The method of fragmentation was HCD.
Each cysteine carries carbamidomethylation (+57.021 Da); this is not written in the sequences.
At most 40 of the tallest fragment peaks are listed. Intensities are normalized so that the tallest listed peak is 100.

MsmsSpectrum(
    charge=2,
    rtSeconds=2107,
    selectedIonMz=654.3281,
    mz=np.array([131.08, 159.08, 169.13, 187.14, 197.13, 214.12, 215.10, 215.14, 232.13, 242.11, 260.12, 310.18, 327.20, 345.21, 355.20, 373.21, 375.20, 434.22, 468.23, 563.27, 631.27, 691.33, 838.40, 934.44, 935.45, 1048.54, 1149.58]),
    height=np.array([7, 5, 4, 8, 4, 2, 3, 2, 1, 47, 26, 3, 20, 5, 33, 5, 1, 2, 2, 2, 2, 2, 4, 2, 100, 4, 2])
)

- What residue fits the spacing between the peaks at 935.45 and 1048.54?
  Delta = 113.09; match: leucine or isoleucine (L/I) (residue mass 113.08).

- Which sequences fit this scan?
  SATIPFQEEGTK (0.99)

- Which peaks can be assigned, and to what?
    434.22 y4
  563.27 y5
  691.33 y6
  838.40 y7
  935.45 y8
  468.23 y8²⁺
  1048.54 y9
  1149.58 y10
  159.08 b2
  260.12 b3
  373.21 b4
  242.11 b3-H2O
  355.20 b4-H2O
  131.08 a2
  232.13 a3
  345.21 a4
  187.14 int. TI-CO
  197.13 int. TI-H2O
  215.14 int. TI
  631.27 int. PFQEE

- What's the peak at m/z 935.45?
  Peak m/z 935.45 -> y8: the last 8 residues (PFQEEGTK), charge 1+.

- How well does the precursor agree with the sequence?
  Referenced to the computed m/z of 654.3275, the error is +0.9 ppm.

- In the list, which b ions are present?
  b2, b3 and b4.

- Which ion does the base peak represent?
  The peak at m/z 935.45 is the ion y8, which here means the last 8 residues (PFQEEGTK), charge 1+.